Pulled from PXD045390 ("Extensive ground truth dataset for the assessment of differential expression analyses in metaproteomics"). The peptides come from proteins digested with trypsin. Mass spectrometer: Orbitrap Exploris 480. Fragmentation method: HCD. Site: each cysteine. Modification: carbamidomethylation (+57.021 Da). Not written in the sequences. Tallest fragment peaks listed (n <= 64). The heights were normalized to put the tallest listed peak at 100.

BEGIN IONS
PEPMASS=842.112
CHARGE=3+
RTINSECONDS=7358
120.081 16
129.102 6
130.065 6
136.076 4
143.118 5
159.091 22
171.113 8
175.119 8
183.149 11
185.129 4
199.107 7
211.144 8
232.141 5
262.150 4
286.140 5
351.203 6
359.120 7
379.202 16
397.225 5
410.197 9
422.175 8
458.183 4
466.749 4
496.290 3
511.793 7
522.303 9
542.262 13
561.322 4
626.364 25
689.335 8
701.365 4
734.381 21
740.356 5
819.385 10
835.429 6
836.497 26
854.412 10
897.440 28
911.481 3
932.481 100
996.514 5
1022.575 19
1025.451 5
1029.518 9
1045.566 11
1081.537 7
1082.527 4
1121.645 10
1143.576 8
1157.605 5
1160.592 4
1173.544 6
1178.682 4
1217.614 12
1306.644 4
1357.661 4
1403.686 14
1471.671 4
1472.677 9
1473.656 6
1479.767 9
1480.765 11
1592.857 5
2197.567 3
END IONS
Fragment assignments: y(8) 932.481, b(8) 836.497, b(6) 626.364, immonium W 159.091, y(6) 734.381, b(9) 1022.575, immonium F 120.081, y(13) 1403.686, y(11) 1217.614, int. LP-28 183.149, b(14) M+1 1480.765, y(9) 1045.566, b(10) 1121.645, b(14) 1479.767, y(4) 522.303, int. GL 171.113, y(10)-17 1143.576, int. LP 211.144, y(1) 175.119, b(9)^2 511.793, int. PT 199.107, int. GEGD 359.120, y(7) 835.429, int. GL-28 143.118, int. VGE 286.140, int. PLW 397.225, y(10) 1160.592, y(8)^2 466.749, y(2) 262.150, b(10)^2 561.322, int. PLWV 496.290
Match: GREGLLPLWVGEGDLPTPDFISR [99%]
Modified residues: none; Theoretical neutral mass: 2523.3122 Da; Bonds covered: 13 of 22; Precursor neutral mass: 2523.314 Da; Residues whose order the peaks leave open: G1-L6, P7-L8, G11-E12, P18-D19, F20-I21